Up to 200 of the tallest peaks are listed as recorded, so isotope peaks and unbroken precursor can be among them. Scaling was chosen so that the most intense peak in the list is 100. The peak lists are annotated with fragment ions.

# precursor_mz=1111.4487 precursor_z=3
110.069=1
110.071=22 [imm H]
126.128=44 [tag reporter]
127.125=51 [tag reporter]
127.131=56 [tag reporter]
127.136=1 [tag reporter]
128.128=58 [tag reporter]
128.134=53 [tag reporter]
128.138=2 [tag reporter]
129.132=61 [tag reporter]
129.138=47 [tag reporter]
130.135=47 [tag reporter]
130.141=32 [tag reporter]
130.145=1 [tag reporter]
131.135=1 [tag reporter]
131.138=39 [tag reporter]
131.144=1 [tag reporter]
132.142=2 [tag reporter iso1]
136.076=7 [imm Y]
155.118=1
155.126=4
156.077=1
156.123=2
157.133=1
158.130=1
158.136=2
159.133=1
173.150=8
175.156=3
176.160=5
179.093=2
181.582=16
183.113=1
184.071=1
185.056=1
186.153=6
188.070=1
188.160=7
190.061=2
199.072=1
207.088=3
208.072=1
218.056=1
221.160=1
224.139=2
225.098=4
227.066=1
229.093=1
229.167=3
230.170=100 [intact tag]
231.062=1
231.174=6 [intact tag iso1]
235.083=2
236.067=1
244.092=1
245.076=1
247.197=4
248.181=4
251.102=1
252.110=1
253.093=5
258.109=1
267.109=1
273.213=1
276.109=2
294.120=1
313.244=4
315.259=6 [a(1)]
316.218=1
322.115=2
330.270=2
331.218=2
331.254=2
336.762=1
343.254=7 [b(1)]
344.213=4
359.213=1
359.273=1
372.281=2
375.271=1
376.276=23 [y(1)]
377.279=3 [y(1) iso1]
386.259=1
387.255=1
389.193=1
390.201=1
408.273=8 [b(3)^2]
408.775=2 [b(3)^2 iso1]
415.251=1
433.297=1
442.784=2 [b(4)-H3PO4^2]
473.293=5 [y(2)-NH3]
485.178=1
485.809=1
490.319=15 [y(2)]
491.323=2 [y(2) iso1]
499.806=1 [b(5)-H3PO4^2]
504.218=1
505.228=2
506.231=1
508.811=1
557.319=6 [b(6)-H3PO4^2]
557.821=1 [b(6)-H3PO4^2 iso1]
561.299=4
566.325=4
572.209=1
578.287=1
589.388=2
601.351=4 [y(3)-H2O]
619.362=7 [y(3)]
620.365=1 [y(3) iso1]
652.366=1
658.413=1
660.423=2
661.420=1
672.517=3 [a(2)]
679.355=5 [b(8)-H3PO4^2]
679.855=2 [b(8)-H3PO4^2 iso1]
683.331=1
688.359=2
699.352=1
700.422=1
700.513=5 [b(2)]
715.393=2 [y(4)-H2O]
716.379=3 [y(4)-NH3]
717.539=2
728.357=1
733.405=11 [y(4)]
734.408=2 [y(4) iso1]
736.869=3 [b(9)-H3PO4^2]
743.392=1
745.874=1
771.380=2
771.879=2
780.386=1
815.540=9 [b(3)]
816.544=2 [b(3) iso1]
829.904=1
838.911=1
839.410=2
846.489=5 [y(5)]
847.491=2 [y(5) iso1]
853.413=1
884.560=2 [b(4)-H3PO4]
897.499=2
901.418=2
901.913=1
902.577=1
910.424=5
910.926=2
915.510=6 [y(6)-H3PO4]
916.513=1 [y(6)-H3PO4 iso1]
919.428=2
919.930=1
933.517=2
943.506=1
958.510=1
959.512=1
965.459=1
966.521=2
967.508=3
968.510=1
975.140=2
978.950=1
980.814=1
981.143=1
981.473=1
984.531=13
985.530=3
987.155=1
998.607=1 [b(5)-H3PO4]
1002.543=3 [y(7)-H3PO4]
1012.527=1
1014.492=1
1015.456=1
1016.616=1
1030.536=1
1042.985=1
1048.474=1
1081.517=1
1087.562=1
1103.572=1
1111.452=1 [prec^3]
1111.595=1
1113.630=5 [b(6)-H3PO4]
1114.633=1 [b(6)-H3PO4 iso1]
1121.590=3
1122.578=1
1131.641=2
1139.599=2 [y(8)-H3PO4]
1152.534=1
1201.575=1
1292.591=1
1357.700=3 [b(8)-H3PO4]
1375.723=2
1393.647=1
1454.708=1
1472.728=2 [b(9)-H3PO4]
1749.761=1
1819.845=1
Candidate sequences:
1. (+229.16)-IK(+229.16)DS(+79.97)NDEDDS(+79.97)Y(+79.97)DHSS(+79.97)INENK(+229.16)	0.55
2. (+229.16)-IK(+229.16)DS(+79.97)NDEDDS(+79.97)Y(+79.97)DHS(+79.97)SINENK(+229.16)	0.40
Measured neutral mass: 3331.324 Da

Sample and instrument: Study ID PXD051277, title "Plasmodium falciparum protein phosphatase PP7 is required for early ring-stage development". Organism(s): Plasmodium falciparum 3D7. Recorded for this sample: strain: 3D7 DiCre PP7-HA:loxP; material: schizonts (saponin-lysed parasite pellet); medium: RPMI 1640 with Albumax II in human erythrocytes; extract: SMOAC phosphopeptide enrichment, basic reversed-phase fractionation; tmt channels: vehicle (DMSO) vs rapamycin-induced PP7 disruption, 5 each; fraction: fraction 4. Digestion enzyme: trypsin. The mass spectrometer used was Orbitrap Eclipse, with HCD as the fragmentation method.